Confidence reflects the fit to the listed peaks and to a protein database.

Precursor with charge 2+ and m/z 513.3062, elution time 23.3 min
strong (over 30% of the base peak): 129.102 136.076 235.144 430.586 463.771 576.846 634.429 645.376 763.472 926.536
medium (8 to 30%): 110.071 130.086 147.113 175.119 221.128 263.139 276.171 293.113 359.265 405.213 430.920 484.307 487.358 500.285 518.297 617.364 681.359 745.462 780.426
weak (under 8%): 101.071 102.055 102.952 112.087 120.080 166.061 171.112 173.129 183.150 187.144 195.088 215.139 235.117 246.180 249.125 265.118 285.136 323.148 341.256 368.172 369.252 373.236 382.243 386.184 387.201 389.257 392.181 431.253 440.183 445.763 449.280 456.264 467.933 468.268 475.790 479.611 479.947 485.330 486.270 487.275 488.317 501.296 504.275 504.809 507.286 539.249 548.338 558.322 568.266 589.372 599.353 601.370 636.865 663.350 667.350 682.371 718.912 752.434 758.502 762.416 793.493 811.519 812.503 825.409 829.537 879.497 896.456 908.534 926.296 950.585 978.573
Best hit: VYEFKIVK (firm, 99%)
Chemical formula: C51H80N10O12
Precursor mass error: +2.1 ppm
Protein: 30S ribosomal protein S1 (Amuc_0247, B2UME1)
Position in protein: 145-152
Species: Akkermansia muciniphila
Assigned peaks:
147.113	y(1)
246.180	y(2)
359.265	y(3)
487.358	y(4)
634.429	y(5)
763.472	y(6)
382.243	y(6)^2
926.536	y(7)
463.771	y(7)^2
263.139	b(2)
392.181	b(3)
539.249	b(4)
667.350	b(5)
780.426	b(6)
879.497	b(7)
129.102	y(1)-H2O
130.086	y(1)-NH3
341.256	y(3)-H2O
745.462	y(6)-H2O
373.236	y(6)-H2O^2
762.416	b(6)-H2O
235.144	a(2)
752.434	a(6)
265.118	int. YE-CO
276.171	int. FK
293.113	int. YE
387.201	int. EFK-H2O
389.257	int. FKI
405.213	int. EFK
440.183	int. YEF
518.297	int. EFKI
102.055	Imm-E
120.080	Imm-F
136.076	Imm-Y

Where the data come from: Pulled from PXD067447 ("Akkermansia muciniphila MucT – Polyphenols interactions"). The sample under study is from Akkermansia muciniphila ATCC BAA-835. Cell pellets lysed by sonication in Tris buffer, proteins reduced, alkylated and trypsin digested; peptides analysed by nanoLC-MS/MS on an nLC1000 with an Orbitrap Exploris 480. Sample details: strain: MucT (ATCC BAA-835); material: cells; medium: basal medium; treatment: vehicle control; time: 12 h. The enzyme used for digestion was trypsin. Precursors were fragmented using HCD; instrument: Orbitrap Exploris 480.